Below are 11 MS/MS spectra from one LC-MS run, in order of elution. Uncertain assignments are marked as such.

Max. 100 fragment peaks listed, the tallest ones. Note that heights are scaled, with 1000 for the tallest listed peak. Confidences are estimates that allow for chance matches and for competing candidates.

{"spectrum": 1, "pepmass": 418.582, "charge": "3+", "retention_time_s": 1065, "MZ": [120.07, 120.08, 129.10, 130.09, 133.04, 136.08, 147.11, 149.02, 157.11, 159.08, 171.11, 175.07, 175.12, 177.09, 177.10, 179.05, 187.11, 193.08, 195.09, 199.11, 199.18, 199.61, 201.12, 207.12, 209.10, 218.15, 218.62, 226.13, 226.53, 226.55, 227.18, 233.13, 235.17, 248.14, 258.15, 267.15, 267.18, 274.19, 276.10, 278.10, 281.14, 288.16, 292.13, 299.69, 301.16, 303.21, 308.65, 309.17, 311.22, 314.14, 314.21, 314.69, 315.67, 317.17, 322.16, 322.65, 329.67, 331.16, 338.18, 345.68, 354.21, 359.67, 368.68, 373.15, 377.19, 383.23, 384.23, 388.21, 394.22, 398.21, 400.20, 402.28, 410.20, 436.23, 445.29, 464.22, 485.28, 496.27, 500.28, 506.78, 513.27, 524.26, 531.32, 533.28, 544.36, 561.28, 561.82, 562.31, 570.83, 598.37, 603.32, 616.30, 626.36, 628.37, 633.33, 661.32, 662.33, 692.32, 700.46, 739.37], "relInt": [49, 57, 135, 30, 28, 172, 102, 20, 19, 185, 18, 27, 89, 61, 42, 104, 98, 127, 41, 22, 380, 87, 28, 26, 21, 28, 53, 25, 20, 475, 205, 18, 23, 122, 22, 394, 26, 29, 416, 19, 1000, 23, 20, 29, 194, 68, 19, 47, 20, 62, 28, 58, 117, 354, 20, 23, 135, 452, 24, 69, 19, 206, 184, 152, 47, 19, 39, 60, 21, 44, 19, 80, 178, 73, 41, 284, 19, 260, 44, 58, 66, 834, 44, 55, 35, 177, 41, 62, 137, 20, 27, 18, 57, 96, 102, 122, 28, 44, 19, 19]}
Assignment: INRLEPEVRK (highly likely, 90%)
Assigned peaks:
| m/z | ion |
|---|---|
| 129.10 | y1-H2O |
| 130.09 | y1-NH3 |
| 147.11 | y1 |
| 314.69 | y5^2+ |
| 384.23 | b3 |
| 402.28 | y3 |
| 531.32 | y4 |
| 561.82 | y9-H2O^2+ |
| 562.31 | y9-NH3^2+ |
| 570.83 | y9^2+ |
| 598.37 | a5 |
| 626.36 | b5 |
| 628.37 | y5 |

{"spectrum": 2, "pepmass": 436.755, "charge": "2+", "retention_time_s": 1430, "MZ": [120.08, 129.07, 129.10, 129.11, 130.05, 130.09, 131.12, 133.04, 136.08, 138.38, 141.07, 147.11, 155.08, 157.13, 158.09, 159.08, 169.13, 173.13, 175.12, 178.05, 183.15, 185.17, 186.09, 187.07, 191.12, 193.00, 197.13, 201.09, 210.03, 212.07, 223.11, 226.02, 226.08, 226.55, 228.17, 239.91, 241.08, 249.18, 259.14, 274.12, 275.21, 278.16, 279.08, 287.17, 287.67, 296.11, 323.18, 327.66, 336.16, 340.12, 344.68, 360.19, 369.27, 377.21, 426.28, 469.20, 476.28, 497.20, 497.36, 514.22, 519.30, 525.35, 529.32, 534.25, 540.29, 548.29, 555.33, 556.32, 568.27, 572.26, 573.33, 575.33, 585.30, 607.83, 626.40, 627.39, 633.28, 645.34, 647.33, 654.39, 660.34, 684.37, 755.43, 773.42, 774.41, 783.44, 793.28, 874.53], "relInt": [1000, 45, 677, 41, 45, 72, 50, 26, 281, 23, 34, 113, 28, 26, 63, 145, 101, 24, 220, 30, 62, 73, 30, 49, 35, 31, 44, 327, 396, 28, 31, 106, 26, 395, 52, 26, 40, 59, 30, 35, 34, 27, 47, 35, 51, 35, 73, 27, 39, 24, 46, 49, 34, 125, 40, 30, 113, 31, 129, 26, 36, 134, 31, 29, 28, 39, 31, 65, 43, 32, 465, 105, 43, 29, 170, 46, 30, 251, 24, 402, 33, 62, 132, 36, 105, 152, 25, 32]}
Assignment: KVPLEMR (more likely than not, 65%)
Assigned peaks:
| m/z | ion |
|---|---|
| 129.11 | immonium R |
| 158.09 | y1-NH3 |
| 175.12 | y1 |
| 228.17 | b2 |
| 323.18 | y5^2+ |
| 548.29 | y4 |
| 645.34 | y5 |
Likely interfering peptide: VKENNFPVTTR/3 at m/z 435.57, with y3 377.21, y4 476.28, y5 573.33, b5 585.30

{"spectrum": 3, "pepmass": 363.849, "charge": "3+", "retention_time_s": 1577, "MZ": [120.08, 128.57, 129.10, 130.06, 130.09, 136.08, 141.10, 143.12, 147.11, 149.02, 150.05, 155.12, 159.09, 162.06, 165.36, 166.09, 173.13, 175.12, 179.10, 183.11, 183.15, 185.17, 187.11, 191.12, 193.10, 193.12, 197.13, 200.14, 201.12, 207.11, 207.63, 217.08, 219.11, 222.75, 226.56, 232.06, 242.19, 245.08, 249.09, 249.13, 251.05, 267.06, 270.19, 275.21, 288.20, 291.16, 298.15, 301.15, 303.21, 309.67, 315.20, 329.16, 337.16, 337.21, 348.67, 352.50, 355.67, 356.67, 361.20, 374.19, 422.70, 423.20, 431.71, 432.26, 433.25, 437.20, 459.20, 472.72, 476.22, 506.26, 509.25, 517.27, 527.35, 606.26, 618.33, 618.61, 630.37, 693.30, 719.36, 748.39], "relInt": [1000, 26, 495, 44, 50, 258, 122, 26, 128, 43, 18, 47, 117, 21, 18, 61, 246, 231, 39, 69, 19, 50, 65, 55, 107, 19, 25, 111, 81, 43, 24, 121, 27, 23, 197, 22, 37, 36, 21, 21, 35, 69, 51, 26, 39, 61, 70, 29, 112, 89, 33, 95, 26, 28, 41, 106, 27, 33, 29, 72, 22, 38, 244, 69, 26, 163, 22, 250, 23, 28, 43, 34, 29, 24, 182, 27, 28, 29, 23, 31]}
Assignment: NIDEWEKR (almost certain, 99%)
Assigned peaks:
| m/z | ion |
|---|---|
| 159.09 | immonium W |
| 175.12 | y1 |
| 200.14 | a2 |
| 207.63 | y3-H2O^2+ |
| 301.15 | y4-NH3^2+ |
| 303.21 | y2 |
| 309.67 | y4^2+ |
| 374.19 | y5^2+ |
| 422.70 | y6-H2O^2+ |
| 423.20 | y6-NH3^2+ |
| 431.71 | y6^2+ |
| 432.26 | y3 |
| 618.33 | y4 |

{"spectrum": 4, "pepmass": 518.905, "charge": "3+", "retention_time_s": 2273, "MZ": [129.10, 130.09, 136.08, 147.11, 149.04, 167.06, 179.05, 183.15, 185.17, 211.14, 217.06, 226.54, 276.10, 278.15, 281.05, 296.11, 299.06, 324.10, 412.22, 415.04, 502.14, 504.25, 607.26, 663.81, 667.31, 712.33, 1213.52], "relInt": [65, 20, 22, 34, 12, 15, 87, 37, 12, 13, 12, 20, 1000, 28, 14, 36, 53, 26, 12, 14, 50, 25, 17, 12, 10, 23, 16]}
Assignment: MPIC(cam)EKEYPEMK (highly likely, 90%)
Assigned peaks:
| m/z | ion |
|---|---|
| 129.10 | y1-H2O |
| 130.09 | y1-NH3 |
| 136.08 | immonium Y |
| 147.11 | y1 |
| 278.15 | y2 |
| 504.25 | y4 |
| 607.26 | y9^2+ |
| 663.81 | y10^2+ |
| 667.31 | y5 |
| 712.33 | y11^2+ |
| 1213.52 | y9 |

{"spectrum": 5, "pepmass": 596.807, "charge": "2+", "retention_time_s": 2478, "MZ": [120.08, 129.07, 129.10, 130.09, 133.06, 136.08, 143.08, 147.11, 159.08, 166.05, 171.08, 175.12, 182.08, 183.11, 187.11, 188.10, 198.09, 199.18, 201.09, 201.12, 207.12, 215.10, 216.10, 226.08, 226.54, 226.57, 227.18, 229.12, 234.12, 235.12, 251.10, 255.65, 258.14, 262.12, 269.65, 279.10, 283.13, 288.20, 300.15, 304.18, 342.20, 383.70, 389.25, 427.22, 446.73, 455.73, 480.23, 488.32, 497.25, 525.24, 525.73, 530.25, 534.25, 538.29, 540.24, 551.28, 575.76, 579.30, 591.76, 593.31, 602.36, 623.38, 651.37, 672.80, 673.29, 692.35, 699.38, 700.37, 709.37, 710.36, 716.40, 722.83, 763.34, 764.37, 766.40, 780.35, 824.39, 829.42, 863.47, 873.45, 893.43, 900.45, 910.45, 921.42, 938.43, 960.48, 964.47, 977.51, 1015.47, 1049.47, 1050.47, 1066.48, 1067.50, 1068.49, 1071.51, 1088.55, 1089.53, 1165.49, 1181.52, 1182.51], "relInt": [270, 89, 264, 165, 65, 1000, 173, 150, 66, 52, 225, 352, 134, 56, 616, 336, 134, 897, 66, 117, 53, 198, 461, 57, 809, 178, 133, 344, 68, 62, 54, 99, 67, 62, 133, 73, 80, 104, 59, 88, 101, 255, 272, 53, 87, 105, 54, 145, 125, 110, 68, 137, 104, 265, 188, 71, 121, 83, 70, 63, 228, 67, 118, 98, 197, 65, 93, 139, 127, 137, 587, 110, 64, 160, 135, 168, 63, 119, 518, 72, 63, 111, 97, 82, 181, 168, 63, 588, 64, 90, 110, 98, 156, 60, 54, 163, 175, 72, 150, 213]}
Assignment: NTNFNNVTLR (almost certain, 99%)
Assigned peaks:
| m/z | ion |
|---|---|
| 120.08 | immonium F |
| 175.12 | y1 |
| 188.10 | a2 |
| 198.09 | b2-H2O |
| 216.10 | b2 |
| 288.20 | y2 |
| 389.25 | y3 |
| 488.32 | y4 |
| 602.36 | y5 |
| 699.38 | y6-NH3 |
| 716.40 | y6 |
| 863.47 | y7 |
| 960.48 | y8-NH3 |
| 977.51 | y8 |

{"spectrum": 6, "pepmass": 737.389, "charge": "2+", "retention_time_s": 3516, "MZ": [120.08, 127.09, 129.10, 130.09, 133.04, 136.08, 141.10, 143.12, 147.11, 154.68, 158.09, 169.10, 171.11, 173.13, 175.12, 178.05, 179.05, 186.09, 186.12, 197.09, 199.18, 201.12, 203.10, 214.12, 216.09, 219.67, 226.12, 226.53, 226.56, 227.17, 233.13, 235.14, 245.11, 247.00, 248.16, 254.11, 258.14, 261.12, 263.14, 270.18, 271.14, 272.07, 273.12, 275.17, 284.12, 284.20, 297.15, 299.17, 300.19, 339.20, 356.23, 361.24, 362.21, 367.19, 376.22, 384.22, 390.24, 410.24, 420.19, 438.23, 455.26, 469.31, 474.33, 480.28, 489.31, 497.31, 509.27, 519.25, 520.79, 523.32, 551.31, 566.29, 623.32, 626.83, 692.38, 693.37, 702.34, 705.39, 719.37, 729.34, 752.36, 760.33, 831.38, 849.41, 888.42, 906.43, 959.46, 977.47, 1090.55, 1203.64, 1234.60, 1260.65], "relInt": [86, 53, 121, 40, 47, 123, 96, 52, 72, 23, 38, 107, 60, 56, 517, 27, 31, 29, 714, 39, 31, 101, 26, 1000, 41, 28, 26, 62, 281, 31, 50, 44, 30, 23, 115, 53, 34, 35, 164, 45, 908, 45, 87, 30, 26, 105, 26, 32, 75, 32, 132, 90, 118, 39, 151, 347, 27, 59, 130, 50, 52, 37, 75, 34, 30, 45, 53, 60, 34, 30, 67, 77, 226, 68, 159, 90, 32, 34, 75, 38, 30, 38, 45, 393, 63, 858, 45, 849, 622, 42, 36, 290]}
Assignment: NVGIIAGPEGGFSQK (almost certain, 99%)
Assigned peaks:
| m/z | ion |
|---|---|
| 120.08 | immonium F |
| 129.10 | y1-H2O |
| 130.09 | y1-NH3 |
| 143.12 | int(GI-CO) |
| 147.11 | y1 |
| 171.11 | int(GI) |
| 186.12 | a2 |
| 197.09 | b2-NH3 |
| 199.18 | int(II-CO) |
| 214.12 | b2 |
| 226.12 | int(AGP) |
| 227.17 | int(II) |
| 254.11 | b3-NH3 |
| 258.14 | y2-NH3 |
| 270.18 | int(VGI) |
| 271.14 | b3 |
| 275.17 | y2 |
| 284.20 | int(GII) |
| 339.20 | int(IAGP) |
| 356.23 | a4 |
| 362.21 | y3 |
| 367.19 | b4-NH3 |
| 384.22 | b4 |
| 420.19 | int(GFSQ) |
| 480.28 | b5-NH3 |
| 497.31 | b5 |
| 509.27 | y4 |
| 551.31 | b6-NH3 |
| 566.29 | y5 |
| 623.32 | y6 |
| 705.39 | b8-NH3 |
| 752.36 | y7 |
| 849.41 | y8 |
| 888.42 | y9-H2O |
| 906.43 | y9 |
| 959.46 | y10-H2O |
| 977.47 | y10 |
| 1090.55 | y11 |
| 1203.64 | y12 |
| 1260.65 | y13 |

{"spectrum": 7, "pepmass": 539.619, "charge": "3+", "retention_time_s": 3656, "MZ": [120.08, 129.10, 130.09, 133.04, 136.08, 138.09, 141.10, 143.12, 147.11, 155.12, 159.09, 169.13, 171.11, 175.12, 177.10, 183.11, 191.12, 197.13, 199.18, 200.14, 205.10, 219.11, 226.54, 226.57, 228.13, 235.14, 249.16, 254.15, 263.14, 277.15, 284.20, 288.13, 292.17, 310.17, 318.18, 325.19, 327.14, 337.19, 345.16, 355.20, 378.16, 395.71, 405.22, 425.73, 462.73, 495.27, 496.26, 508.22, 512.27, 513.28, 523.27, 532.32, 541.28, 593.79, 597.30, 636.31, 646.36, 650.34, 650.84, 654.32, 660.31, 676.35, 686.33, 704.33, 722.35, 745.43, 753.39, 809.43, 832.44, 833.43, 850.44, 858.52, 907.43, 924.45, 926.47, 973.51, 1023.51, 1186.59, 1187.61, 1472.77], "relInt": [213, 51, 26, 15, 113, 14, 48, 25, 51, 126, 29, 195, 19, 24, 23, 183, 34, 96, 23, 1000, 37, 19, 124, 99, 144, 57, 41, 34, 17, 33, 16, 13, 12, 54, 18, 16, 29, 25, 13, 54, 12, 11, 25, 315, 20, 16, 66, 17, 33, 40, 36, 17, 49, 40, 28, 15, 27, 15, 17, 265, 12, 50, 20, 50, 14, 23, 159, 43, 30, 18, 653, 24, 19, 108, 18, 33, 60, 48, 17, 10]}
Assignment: FGIIYVDYNTQKR (almost certain, 99%)
Assigned peaks:
| m/z | ion |
|---|---|
| 120.08 | immonium F |
| 136.08 | immonium Y |
| 175.12 | y1 |
| 177.10 | a2 |
| 205.10 | b2 |
| 318.18 | b3 |
| 405.22 | y6^2+ |
| 462.73 | y7^2+ |
| 512.27 | y8^2+ |
| 532.32 | y4 |
| 593.79 | y9^2+ |
| 646.36 | y5 |
| 650.34 | y10^2+ |
| 650.84 | y10^2+ isotope |
| 809.43 | y6 |
| 907.43 | y7-NH3 |
| 924.45 | y7 |
| 1023.51 | y8 |
| 1186.59 | b10 |
Likely interfering peptide: NLPVGTWYK/2 at m/z 539.29, with y1 147.11, b2 228.13, y2 310.17, b3 325.19, y3 496.26, y4 597.30, y5 654.32, y6 753.39, y7 850.44

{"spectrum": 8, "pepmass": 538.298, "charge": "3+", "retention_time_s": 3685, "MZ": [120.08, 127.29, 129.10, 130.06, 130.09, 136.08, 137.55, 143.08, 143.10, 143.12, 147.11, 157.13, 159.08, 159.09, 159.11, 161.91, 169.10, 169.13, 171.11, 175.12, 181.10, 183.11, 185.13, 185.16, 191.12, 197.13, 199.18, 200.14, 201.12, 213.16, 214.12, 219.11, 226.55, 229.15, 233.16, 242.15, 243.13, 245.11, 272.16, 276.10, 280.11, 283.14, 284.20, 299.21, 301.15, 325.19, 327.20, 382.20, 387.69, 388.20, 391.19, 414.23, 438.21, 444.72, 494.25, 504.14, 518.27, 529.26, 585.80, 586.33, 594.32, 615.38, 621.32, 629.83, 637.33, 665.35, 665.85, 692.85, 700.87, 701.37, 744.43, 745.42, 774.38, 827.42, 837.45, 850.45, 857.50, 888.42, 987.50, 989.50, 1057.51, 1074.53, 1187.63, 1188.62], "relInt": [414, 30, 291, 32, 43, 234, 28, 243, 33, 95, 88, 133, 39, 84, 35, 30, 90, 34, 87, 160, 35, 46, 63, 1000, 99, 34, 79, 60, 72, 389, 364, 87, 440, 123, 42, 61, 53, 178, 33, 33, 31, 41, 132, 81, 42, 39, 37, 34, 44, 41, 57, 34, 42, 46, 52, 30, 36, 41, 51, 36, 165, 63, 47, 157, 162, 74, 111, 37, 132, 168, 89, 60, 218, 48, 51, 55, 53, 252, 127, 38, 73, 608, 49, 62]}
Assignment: LVAAAISVNHVFSER (almost certain, 99%)
Assigned peaks:
| m/z | ion |
|---|---|
| 120.08 | immonium F |
| 143.08 | int(AA) |
| 143.12 | int(VA-CO) |
| 171.11 | int(VA) |
| 175.12 | y1 |
| 183.11 | int(IS-H2O) |
| 185.16 | a2 |
| 201.12 | int(IS) |
| 213.16 | b2 |
| 214.12 | int(VN) |
| 242.15 | int(VAA) |
| 272.16 | int(AIS) |
| 284.20 | b3 |
| 301.15 | int(SVN) |
| 327.20 | int(AAAI) |
| 387.69 | y6^2+ |
| 391.19 | y3 |
| 438.21 | int(SVNH) |
| 444.72 | y7^2+ |
| 494.25 | y8^2+ |
| 529.26 | y9-NH3^2+ |
| 585.80 | y10-NH3^2+ |
| 594.32 | y10^2+ |
| 621.32 | y11-NH3^2+ |
| 629.83 | y11^2+ |
| 637.33 | y5 |
| 665.35 | y12^2+ |
| 665.85 | y12^2+ isotope |
| 700.87 | y13^2+ |
| 701.37 | y13^2+ isotope |
| 774.38 | y6 |
| 888.42 | y7 |
| 987.50 | y8 |
| 1057.51 | y9-NH3 |
| 1074.53 | y9 |
| 1187.63 | y10 |

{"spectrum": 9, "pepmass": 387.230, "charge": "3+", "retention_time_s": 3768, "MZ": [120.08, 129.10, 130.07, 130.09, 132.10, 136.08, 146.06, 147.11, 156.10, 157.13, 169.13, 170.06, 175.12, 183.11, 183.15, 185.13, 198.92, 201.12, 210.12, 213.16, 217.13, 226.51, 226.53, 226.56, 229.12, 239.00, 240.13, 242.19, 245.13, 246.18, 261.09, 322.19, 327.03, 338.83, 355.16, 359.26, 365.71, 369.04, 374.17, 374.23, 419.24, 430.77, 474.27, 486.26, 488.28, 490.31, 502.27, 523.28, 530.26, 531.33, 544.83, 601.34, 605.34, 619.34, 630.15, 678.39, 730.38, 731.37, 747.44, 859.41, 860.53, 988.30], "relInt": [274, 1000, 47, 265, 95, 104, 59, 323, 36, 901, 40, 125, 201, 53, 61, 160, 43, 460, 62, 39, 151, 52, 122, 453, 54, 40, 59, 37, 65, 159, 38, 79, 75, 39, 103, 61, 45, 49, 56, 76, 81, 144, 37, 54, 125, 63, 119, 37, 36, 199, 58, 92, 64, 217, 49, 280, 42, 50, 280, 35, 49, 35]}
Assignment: ALDIKEMLVK (almost certain, 99%)
Assigned peaks:
| m/z | ion |
|---|---|
| 129.10 | y1-H2O |
| 130.09 | y1-NH3 |
| 147.11 | y1 |
| 157.13 | a2 |
| 185.13 | b2 |
| 246.18 | y2 |
| 359.26 | y3 |
| 365.71 | y6-NH3^2+ |
| 374.23 | y6^2+ |
| 430.77 | y7^2+ |
| 488.28 | y8^2+ |
| 490.31 | y4 |
| 502.27 | int(IKEM) |
| 544.83 | y9^2+ |
| 601.34 | y5-H2O |
| 619.34 | y5 |
| 747.44 | y6 |
| 860.53 | y7 |

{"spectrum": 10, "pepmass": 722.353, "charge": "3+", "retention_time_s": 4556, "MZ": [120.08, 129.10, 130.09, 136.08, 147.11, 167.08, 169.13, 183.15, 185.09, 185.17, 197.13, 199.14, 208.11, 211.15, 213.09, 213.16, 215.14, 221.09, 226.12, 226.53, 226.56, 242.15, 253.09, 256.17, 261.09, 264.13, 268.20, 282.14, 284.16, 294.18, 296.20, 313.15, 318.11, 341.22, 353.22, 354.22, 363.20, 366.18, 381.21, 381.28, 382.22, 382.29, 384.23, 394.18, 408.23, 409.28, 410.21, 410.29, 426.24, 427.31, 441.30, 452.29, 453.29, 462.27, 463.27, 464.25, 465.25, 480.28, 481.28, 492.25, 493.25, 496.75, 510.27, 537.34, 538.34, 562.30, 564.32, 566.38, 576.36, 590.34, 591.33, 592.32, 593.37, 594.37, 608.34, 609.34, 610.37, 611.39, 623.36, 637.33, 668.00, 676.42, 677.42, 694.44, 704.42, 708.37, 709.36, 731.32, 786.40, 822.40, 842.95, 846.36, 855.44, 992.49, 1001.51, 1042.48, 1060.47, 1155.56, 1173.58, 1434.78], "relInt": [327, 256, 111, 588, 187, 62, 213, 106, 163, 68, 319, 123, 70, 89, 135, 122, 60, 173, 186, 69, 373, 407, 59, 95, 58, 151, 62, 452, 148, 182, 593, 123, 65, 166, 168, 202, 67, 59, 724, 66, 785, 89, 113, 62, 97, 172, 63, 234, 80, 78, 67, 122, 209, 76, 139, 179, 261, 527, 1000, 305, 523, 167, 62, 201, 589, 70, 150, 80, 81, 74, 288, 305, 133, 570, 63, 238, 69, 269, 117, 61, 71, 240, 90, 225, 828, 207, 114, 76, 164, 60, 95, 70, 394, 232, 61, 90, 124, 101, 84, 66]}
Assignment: YGMELHDLTIHFANTQFK (almost certain, 99%)
Assigned peaks:
| m/z | ion |
|---|---|
| 120.08 | immonium F |
| 129.10 | y1-H2O |
| 130.09 | y1-NH3 |
| 136.08 | immonium Y |
| 147.11 | y1 |
| 221.09 | b2 |
| 294.18 | y2 |
| 496.75 | y8^2+ |
| 637.33 | y5 |
| 668.00 | y17^3+ |
| 708.37 | y6 |
| 709.36 | y12-NH3^2+ |
| 731.32 | b6 |
| 786.40 | y13^2+ |
| 842.95 | y14^2+ |
| 846.36 | b7 |
| 855.44 | y7 |
| 992.49 | y8 |
| 1001.51 | y17^2+ |
| 1042.48 | b9-H2O |
| 1060.47 | b9 |
| 1155.56 | b10-H2O |
| 1173.58 | b10 |

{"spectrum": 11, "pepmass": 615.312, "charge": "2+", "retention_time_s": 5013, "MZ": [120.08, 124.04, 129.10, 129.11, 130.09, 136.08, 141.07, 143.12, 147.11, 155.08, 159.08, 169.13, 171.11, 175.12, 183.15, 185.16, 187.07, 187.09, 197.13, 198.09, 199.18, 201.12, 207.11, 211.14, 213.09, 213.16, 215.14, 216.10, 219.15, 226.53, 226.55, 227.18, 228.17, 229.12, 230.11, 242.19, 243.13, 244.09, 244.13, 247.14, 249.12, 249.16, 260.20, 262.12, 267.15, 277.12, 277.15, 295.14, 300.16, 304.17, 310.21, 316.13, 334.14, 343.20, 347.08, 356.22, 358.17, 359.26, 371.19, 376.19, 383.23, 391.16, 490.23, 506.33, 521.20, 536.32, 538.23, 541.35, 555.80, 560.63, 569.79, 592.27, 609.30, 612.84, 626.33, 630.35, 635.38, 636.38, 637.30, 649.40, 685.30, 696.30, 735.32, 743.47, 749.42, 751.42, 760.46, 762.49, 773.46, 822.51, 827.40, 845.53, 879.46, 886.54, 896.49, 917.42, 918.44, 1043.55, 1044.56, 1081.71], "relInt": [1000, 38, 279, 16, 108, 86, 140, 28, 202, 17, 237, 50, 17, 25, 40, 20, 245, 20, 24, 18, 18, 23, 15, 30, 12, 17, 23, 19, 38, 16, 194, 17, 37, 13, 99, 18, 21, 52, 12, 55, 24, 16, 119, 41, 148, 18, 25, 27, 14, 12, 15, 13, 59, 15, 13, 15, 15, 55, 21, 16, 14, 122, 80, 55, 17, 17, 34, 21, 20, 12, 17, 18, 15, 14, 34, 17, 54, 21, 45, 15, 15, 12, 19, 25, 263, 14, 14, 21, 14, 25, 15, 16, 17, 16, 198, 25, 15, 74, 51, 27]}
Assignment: GEFFNEFVIK (almost certain, 99%)
Assigned peaks:
| m/z | ion |
|---|---|
| 120.08 | immonium F |
| 129.10 | y1-H2O |
| 130.09 | y1-NH3 |
| 147.11 | y1 |
| 159.08 | a2 |
| 185.16 | int(VI-CO) |
| 187.07 | b2 |
| 213.16 | int(VI) |
| 216.10 | int(NE-CO) |
| 219.15 | int(FV-CO) |
| 242.19 | y2-H2O |
| 244.09 | int(NE) |
| 247.14 | int(FV) |
| 249.12 | int(EF-CO) |
| 260.20 | y2 |
| 262.12 | int(FN) |
| 267.15 | int(FF-CO) |
| 277.12 | int(EF) |
| 295.14 | int(FF) |
| 316.13 | b3-H2O |
| 334.14 | b3 |
| 358.17 | int(EFV-H2O) |
| 359.26 | y3 |
| 376.19 | int(EFV) |
| 391.16 | int(FNE) |
| 490.23 | int(NEFV) |
| 506.33 | y4 |
| 538.23 | int(EFFN) |
| 635.38 | y5 |
| 749.42 | y6 |
| 879.46 | y7-NH3 |
| 896.49 | y7 |
| 1043.55 | y8 |

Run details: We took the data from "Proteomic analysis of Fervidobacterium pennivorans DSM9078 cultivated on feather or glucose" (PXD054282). Source organism: Fervidobacterium pennivorans DSM 9078. Digestion enzyme: trypsin. Mass spectrometer used: Orbitrap Exploris 480.